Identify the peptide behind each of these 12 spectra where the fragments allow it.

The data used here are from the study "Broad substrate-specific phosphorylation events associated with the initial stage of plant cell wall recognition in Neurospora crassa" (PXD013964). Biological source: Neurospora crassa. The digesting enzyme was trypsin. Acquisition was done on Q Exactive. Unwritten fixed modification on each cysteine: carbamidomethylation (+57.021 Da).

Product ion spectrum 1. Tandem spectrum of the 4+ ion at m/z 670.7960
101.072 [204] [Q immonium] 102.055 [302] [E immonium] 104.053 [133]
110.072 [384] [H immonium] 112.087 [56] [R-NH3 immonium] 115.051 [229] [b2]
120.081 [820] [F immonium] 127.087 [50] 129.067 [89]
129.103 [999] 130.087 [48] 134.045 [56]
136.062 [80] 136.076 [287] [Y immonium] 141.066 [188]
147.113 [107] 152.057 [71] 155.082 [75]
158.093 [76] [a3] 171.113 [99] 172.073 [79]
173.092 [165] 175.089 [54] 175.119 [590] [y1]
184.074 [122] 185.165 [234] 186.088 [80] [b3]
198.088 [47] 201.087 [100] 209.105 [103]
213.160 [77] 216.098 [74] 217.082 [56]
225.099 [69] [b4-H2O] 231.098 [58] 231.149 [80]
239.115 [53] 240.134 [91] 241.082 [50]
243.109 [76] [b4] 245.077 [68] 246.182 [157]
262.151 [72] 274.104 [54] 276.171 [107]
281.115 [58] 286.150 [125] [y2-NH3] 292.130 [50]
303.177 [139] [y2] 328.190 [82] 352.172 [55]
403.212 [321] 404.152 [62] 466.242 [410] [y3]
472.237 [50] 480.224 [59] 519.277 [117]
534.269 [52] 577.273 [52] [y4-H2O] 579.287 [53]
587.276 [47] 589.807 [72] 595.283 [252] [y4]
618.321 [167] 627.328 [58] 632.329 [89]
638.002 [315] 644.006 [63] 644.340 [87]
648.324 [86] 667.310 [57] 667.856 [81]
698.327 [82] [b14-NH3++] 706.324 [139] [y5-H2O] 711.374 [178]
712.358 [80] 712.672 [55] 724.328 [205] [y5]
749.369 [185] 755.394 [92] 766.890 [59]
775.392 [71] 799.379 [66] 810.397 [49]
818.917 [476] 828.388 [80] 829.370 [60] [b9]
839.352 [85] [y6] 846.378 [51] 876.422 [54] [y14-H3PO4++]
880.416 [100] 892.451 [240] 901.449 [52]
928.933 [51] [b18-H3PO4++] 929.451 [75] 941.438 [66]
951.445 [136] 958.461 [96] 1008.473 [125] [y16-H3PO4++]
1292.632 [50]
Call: GGAGNAHTYTQRPTLS(ph)FDEEYQR with an M+2 precursor [0.60]; GGAGNAHTYTQRPT(ph)LSFDEEYQR with an M+2 precursor [0.25]; GGAGNAHTYT(ph)QRPTLSFDEEYQR with an M+2 precursor [0.10]
The peaks do not settle the modification site.

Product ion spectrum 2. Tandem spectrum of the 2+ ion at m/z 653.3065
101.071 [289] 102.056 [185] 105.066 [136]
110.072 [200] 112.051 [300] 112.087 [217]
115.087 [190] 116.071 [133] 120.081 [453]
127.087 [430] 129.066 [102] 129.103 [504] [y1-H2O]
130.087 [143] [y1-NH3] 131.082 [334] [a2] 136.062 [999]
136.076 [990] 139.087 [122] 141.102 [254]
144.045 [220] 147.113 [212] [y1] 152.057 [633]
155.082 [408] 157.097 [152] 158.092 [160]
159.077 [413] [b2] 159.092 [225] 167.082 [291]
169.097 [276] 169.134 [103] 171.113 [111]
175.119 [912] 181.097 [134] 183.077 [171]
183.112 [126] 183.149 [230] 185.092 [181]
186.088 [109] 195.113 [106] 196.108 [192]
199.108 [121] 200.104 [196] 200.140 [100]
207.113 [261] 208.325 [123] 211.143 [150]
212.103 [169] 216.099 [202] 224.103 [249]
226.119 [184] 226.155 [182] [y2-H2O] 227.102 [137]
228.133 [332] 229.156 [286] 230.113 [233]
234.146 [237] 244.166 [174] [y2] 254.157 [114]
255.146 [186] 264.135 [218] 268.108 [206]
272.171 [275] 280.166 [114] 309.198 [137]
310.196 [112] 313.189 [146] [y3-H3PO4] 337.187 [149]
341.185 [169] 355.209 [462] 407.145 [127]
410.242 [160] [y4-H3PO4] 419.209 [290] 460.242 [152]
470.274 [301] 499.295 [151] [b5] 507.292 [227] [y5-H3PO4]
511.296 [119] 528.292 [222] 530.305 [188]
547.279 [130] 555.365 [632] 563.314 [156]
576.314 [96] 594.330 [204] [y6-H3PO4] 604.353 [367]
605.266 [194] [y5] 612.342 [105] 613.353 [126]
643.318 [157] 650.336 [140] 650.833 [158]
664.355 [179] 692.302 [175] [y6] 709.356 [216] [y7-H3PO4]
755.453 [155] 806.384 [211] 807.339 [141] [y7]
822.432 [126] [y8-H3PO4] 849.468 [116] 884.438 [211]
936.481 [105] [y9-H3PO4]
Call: SALNLDSPPS(ph)PK [0.90]
Elemental formula: C53H89N14O22P
Intensity explained: 17%
Cleavage: one end was not made by the enzyme

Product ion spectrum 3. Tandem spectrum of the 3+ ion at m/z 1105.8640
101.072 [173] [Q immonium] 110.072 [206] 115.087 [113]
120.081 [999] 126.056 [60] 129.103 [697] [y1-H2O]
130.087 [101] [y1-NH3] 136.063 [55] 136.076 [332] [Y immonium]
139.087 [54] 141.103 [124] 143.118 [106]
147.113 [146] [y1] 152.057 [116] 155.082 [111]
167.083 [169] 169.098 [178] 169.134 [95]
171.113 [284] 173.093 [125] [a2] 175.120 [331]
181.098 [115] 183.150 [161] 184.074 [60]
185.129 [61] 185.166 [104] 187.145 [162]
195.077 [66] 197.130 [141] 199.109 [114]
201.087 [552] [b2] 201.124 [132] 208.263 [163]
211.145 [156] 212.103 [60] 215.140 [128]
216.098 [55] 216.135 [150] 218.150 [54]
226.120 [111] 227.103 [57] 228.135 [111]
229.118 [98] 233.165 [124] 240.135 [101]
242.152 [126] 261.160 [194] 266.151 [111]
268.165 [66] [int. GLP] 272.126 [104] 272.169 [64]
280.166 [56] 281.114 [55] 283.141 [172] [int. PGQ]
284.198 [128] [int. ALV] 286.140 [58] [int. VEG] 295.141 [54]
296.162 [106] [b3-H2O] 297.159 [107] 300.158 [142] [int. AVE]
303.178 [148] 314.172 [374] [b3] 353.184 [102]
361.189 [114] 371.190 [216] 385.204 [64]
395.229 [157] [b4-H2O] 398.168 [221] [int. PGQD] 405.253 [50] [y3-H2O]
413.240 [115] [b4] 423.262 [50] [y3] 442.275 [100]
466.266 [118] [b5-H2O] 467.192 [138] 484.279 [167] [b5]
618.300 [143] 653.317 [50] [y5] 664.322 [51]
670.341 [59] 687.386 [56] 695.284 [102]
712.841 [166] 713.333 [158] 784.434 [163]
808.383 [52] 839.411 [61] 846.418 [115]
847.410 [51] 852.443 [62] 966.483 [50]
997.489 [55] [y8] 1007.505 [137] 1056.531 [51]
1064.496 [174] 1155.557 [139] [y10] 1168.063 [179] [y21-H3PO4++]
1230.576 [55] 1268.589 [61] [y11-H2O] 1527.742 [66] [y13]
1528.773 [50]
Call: EALVAVEGLPGQDS(ph)PMLLQMSASEKDDYIK with an M+1 precursor [0.90]
Elemental formula: C140H229N34O52PS2
Intensity explained: 34%

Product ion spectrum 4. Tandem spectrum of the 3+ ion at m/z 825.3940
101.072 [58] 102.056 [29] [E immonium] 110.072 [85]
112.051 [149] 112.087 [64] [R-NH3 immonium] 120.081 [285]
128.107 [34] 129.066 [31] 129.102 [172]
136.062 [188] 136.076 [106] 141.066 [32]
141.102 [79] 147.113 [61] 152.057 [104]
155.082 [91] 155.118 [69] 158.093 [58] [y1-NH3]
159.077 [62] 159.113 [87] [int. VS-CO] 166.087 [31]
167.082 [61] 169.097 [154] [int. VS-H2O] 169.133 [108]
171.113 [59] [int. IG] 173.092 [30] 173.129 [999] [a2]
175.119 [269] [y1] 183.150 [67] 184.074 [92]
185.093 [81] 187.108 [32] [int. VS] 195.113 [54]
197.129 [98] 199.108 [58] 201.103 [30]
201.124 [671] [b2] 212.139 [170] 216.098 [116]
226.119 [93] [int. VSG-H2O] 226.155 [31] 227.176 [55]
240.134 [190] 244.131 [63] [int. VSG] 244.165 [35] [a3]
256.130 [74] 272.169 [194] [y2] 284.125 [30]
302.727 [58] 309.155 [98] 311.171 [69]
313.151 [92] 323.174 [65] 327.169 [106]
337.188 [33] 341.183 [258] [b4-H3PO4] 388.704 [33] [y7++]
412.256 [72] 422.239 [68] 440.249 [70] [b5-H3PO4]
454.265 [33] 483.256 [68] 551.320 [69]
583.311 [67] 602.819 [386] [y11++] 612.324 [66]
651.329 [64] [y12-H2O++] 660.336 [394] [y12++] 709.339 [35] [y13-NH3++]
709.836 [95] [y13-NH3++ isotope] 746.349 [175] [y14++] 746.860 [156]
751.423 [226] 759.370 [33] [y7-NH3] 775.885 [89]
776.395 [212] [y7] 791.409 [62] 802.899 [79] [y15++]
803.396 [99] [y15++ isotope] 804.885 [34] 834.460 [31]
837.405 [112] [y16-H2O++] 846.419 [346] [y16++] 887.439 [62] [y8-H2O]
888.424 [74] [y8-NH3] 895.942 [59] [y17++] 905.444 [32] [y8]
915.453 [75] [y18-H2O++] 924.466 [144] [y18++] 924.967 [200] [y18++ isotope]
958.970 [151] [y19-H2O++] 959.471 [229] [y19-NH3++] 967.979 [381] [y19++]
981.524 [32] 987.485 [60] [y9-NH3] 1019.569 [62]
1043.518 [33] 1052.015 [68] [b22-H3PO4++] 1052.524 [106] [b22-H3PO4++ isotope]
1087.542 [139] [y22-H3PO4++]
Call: SIAS(ph)VSGVSIGDDSLVESSSSRPR with an M+2 precursor [0.90]; SIASVS(ph)GVSIGDDSLVESSSSRPR with an M+2 precursor [0.05]
The peaks do not settle the modification site.
Elemental formula: C97H167N30O43P
Intensity explained: 60%

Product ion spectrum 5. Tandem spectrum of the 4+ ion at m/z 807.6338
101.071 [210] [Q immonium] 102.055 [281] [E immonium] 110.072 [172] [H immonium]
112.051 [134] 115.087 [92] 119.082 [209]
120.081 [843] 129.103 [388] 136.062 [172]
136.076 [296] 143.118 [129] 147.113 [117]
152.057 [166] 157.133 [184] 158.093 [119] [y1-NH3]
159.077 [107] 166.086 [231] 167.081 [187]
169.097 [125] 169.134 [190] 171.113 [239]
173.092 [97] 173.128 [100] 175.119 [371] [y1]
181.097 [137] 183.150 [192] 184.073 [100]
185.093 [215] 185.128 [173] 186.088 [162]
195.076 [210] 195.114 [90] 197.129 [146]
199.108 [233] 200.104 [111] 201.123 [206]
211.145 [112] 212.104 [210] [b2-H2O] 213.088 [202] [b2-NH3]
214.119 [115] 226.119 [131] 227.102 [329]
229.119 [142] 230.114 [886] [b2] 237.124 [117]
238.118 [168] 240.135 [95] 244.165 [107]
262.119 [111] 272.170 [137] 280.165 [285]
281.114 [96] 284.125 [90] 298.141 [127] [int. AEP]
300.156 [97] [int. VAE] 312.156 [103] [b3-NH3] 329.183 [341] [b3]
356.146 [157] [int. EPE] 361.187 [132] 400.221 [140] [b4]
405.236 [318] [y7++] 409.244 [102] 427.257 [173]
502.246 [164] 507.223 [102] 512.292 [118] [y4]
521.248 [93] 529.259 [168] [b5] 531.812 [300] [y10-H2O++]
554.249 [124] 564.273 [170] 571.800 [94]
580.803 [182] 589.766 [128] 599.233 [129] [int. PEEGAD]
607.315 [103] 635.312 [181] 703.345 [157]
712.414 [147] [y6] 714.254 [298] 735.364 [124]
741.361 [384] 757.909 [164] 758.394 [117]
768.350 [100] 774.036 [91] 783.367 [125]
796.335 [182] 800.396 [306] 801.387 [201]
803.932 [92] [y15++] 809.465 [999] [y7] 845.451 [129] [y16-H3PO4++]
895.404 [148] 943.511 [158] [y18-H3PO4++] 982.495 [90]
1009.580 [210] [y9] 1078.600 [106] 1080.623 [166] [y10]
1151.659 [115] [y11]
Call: TQVAEPEEGADDPVT(ph)PTEQAASLPSLSLHR with an M+2 precursor [0.90]
Elemental formula: C133H214N37O54P
Intensity explained: 34%

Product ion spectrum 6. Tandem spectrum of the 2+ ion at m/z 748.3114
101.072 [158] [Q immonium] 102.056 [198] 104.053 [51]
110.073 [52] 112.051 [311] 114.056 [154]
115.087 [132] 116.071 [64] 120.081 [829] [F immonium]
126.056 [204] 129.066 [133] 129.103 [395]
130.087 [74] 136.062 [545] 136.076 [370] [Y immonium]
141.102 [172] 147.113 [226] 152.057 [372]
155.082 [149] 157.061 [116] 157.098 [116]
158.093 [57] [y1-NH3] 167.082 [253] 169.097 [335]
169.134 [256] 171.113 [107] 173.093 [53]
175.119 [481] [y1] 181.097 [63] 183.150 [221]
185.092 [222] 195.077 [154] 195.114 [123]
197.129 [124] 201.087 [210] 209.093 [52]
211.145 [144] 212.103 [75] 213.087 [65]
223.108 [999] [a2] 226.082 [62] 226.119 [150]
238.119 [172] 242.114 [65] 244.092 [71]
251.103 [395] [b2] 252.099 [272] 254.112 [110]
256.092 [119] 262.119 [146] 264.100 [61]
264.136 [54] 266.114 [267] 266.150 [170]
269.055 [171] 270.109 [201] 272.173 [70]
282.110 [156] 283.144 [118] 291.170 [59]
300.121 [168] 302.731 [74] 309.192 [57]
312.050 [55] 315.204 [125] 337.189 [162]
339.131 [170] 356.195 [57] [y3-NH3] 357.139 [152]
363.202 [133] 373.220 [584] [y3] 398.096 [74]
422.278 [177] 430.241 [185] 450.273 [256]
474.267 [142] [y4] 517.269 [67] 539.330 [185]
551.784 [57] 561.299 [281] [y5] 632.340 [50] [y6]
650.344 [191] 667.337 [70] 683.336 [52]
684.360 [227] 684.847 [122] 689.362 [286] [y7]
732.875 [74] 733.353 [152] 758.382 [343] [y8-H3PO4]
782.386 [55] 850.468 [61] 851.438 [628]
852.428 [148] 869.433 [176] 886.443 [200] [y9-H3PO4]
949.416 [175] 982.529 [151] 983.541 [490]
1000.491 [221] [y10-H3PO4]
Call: SYFNQS(ph)GASTPTR [0.99]
Elemental formula: C60H91N18O25P
Intensity explained: 29%
Cleavage: one end was not made by the enzyme

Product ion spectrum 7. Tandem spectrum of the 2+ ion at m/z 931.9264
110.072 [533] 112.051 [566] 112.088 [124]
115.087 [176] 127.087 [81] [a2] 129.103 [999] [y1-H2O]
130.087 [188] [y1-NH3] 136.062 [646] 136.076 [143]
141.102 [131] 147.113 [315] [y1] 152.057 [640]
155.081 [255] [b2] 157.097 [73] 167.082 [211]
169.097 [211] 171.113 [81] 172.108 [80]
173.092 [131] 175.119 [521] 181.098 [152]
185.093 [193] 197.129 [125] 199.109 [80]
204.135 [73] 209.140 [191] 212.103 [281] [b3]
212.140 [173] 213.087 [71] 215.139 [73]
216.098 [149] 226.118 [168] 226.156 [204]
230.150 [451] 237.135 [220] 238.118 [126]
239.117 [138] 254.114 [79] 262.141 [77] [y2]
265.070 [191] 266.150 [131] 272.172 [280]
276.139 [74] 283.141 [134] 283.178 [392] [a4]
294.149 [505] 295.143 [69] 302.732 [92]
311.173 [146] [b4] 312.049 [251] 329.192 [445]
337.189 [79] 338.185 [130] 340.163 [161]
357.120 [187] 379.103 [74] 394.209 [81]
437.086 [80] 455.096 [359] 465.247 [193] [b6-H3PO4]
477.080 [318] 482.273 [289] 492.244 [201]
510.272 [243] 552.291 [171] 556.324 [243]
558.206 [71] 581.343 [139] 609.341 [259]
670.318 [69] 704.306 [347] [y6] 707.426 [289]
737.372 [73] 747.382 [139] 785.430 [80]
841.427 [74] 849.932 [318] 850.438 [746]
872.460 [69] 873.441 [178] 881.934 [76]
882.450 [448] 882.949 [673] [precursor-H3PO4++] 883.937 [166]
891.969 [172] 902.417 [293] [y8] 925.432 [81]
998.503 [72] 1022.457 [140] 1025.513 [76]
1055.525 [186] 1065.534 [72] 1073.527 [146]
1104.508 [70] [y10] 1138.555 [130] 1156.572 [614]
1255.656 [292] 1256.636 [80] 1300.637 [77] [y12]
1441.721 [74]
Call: GPGVAT(ph)PVTTPTPDTEDK [0.85]
Elemental formula: C76H124N19O33P
Intensity explained: 20%
Cleavage: one end was not made by the enzyme

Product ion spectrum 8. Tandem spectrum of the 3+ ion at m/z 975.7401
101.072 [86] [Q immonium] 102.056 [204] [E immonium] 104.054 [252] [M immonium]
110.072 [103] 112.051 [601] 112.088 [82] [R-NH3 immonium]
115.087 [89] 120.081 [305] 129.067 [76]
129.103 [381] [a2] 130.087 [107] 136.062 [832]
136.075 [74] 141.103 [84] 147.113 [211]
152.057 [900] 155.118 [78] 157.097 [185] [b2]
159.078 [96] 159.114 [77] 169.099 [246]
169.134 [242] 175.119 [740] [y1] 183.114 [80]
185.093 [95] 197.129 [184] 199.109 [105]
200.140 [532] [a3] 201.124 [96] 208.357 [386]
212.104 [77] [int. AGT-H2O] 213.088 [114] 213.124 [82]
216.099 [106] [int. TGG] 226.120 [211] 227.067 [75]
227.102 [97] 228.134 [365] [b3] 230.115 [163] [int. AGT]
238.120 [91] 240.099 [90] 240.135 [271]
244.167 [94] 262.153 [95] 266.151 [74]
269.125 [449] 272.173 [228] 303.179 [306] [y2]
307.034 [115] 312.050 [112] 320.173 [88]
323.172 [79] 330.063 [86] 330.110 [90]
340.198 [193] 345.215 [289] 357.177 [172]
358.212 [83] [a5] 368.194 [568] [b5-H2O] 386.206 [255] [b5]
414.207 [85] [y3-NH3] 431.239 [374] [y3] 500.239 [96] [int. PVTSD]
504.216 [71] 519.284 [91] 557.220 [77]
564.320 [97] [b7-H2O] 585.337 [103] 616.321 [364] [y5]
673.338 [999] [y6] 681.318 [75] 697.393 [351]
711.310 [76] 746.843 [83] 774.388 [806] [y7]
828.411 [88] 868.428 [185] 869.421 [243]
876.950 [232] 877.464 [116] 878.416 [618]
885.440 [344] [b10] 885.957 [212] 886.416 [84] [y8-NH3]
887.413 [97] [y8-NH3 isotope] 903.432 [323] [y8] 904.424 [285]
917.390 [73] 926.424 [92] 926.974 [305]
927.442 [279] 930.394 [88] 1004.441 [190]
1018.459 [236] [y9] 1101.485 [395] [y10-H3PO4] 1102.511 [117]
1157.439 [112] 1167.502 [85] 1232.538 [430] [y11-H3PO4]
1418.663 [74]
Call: VGAGTPVTSDAVS(ph)DASVMT(ph)DETGGQQQR with an M+1 precursor [0.45]; VGAGTPVTSDAVSDAS(ph)VMT(ph)DETGGQQQR with an M+1 precursor [0.45]
The peaks do not settle the modification site.

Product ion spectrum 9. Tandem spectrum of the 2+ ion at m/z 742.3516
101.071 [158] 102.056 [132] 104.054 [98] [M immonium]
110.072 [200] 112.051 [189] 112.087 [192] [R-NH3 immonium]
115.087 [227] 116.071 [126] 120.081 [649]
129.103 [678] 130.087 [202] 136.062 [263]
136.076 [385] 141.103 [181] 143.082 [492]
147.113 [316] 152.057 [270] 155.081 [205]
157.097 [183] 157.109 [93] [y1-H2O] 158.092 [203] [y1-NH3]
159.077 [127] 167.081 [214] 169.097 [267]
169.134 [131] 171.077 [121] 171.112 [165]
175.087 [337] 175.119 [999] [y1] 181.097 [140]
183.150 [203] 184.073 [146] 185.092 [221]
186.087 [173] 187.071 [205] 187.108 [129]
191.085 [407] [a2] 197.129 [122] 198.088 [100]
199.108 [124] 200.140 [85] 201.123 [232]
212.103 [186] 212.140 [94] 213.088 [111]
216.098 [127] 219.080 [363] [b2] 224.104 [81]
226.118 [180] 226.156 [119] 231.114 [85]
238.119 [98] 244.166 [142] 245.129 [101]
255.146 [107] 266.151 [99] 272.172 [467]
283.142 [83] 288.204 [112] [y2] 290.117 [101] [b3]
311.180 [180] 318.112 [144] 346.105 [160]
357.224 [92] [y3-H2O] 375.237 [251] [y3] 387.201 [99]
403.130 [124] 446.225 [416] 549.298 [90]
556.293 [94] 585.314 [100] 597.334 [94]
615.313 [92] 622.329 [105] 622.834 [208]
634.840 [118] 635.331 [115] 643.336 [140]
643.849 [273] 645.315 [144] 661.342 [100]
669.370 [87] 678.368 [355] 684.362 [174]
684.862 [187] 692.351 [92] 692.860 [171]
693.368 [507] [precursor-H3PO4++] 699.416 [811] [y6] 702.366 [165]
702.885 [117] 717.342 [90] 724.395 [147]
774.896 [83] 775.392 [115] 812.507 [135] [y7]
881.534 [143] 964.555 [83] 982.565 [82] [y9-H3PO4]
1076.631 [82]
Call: SMANTS(ph)LPNISLR [0.85]; SMANT(ph)SLPNISLR [0.15]
The peaks do not settle the modification site.
Elemental formula: C58H103N18O23PS
Intensity explained: 23%
Cleavage: one end was not made by the enzyme

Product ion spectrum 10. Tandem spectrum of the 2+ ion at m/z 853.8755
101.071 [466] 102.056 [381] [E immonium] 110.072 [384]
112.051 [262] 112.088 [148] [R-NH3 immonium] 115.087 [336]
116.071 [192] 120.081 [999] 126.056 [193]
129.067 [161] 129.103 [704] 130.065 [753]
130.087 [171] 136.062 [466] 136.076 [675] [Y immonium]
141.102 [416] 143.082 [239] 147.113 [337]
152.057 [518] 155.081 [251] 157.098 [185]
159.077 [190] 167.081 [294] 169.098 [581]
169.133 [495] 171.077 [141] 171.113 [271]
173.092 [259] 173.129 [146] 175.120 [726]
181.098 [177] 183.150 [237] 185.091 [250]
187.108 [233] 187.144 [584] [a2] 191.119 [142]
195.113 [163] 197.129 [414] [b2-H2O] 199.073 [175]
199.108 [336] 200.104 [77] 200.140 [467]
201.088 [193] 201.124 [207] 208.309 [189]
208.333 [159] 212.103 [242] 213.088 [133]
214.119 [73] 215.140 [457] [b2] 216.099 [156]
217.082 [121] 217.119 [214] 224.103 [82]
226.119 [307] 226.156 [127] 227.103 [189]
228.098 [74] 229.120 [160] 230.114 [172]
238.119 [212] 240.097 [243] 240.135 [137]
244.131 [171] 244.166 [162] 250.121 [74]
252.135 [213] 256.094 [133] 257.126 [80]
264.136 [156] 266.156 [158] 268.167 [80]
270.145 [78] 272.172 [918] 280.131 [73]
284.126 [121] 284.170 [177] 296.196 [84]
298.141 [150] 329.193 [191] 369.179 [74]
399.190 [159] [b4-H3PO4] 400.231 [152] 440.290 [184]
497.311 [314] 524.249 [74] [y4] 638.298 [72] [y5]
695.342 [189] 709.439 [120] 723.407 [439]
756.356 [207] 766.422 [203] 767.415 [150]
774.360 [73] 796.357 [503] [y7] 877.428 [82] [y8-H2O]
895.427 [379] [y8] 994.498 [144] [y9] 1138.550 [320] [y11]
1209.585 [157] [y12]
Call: TIS(ph)DAGSVVSANRYEG with an M+1 precursor [0.90]
Elemental formula: C67H109N20O30P
Intensity explained: 18%

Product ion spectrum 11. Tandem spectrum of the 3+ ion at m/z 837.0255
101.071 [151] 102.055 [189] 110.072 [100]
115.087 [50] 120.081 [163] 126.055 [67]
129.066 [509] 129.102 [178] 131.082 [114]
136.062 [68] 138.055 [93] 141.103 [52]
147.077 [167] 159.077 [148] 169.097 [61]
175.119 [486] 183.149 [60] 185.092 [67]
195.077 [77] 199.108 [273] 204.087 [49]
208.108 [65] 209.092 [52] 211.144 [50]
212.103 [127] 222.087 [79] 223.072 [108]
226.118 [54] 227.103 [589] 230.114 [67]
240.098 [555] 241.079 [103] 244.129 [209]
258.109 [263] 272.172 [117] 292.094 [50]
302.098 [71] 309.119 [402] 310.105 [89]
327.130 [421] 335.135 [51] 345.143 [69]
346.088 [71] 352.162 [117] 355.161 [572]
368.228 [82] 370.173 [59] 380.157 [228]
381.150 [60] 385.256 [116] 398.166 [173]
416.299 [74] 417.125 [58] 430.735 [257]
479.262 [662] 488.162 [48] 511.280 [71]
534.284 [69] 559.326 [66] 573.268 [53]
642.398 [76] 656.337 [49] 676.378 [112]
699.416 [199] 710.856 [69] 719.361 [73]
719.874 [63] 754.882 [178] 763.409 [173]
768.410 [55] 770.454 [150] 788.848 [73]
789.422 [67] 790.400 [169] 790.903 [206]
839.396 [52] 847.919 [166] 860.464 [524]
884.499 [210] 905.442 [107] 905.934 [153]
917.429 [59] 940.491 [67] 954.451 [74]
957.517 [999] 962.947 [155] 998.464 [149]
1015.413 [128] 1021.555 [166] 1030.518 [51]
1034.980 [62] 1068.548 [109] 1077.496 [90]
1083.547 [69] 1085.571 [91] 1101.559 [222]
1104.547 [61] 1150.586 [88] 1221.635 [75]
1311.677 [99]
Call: not identified

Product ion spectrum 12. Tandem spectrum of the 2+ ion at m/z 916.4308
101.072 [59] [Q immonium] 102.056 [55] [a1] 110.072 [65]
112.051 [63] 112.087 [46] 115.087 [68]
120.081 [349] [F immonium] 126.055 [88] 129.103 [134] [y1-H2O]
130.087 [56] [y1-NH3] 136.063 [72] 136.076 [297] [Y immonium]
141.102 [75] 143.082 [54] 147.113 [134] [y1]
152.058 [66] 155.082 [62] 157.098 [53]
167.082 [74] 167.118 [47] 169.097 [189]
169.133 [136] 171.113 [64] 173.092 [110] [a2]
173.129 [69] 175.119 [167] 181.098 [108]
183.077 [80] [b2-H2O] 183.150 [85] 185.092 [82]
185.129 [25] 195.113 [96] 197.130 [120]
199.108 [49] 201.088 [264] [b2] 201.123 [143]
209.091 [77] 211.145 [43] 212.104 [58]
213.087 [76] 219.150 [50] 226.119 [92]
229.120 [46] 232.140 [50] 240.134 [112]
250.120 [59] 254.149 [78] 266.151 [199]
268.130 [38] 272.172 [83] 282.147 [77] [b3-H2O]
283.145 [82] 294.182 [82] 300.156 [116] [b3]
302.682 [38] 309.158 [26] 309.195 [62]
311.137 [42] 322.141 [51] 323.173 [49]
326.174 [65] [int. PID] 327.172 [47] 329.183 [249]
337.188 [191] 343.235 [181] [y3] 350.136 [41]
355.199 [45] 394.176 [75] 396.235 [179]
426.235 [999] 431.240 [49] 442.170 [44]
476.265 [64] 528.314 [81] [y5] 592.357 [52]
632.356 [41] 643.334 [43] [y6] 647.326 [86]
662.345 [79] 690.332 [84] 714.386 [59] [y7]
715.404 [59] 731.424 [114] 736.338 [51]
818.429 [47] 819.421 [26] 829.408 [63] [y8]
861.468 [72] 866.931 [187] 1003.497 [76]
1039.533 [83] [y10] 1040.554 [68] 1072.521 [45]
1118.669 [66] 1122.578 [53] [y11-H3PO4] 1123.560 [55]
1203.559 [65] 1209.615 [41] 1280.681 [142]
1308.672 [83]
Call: EAVFYT(ph)PIDADGQPVK with an M+2 precursor [0.90]
Elemental formula: C80H121N18O29P
Intensity explained: 25%